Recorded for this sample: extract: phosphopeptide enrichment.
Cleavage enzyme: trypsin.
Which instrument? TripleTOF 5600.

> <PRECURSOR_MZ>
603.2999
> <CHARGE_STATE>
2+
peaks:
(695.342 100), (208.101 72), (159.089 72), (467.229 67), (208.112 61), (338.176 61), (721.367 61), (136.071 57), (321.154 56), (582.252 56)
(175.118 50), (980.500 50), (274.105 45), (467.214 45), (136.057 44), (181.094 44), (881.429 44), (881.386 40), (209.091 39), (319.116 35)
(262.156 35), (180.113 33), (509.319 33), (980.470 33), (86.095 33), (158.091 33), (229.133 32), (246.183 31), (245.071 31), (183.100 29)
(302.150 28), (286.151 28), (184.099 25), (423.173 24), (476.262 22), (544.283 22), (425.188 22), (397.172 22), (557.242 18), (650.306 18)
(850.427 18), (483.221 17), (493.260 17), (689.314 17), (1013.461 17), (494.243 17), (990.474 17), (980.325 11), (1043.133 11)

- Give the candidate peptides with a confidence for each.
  {"QPVWLDEYR": 0.99}

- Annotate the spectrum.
  175.118 y1
338.176 y2
467.229 y3
582.252 y4
695.342 y5
881.429 y6
980.470 y7
158.091 y1-NH3
321.154 y2-NH3
208.112 b2-H2O
209.091 b2-NH3
493.260 b4-H2O
494.243 b4-NH3
721.367 b6-H2O
1013.461 b8-H2O
86.095 imm L/I

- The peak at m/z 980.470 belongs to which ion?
  The peak at m/z 980.470 comes from y7, that is, the last 7 residues (VWLDEYR), charge 1+.

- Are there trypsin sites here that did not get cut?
  Zero missed sites.